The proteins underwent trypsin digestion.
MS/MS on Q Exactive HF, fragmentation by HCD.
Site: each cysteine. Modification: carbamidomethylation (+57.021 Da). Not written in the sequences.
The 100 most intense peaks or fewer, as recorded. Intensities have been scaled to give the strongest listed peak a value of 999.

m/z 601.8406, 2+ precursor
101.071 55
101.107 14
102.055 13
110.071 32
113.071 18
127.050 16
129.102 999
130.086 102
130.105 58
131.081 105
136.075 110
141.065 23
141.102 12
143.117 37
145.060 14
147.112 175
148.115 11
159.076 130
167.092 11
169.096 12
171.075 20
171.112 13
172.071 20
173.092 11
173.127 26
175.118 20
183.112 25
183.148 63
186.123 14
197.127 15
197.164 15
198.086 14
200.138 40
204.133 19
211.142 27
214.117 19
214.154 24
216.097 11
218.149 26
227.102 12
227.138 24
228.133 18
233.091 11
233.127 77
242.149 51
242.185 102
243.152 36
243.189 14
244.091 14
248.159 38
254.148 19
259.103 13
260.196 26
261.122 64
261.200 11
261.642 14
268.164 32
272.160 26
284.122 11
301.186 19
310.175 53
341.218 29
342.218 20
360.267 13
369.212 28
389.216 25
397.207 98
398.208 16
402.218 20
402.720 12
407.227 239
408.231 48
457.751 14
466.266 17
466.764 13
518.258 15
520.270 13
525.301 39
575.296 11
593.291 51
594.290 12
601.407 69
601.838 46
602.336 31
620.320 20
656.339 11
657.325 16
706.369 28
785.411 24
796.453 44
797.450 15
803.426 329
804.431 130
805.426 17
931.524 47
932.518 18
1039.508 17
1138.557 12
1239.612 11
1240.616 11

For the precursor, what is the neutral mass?
Neutral mass: 1201.667 Da; formula: (m/z − 1.00728) × 2.

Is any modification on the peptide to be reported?
No, nothing to report.

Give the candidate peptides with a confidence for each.
1. SALKPIGEPYK: 99%

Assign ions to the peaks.
| m/z | ion |
|---|---|
| 101.11 | Imm-K |
| 102.06 | Imm-E |
| 129.10 | y1-H2O+ |
| 130.09 | y1-NH3+ |
| 130.11 | y1-H2O+ isotope |
| 131.08 | a2+ |
| 136.08 | Imm-Y |
| 141.07 | b2-H2O+ |
| 147.11 | y1+ |
| 148.12 | y1+ isotope |
| 159.08 | b2+ |
| 254.15 | b3-H2O+ |
| 268.16 | int. PIG |
| 272.16 | b3+ |
| 284.12 | int. GEP |
| 310.18 | y2+ |
| 389.22 | y3-H2O+ |
| 397.21 | int. PIGE |
| 398.21 | int. PIGE isotope |
| 402.22 | y7++ |
| 402.72 | y7++ isotope |
| 407.23 | y3+ |
| 408.23 | y3+ isotope |
| 457.75 | y8-NH3++ |
| 466.27 | y8++ |
| 466.76 | y8++ isotope |
| 518.26 | y4-H2O+ |
| 520.27 | b10-NH3++ |
| 593.29 | y5+ |
| 594.29 | y5+ isotope |
| 601.84 | precursor++ |
| 602.34 | precursor++ isotope |
| 657.33 | int. PIGEPY |
| 706.37 | y6+ |
| 785.41 | y7-H2O+ |
| 796.45 | b8+ |
| 797.45 | b8+ isotope |
| 803.43 | y7+ |
| 804.43 | y7+ isotope |
| 931.52 | y8+ |

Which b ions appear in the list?
b2, b3 and b8.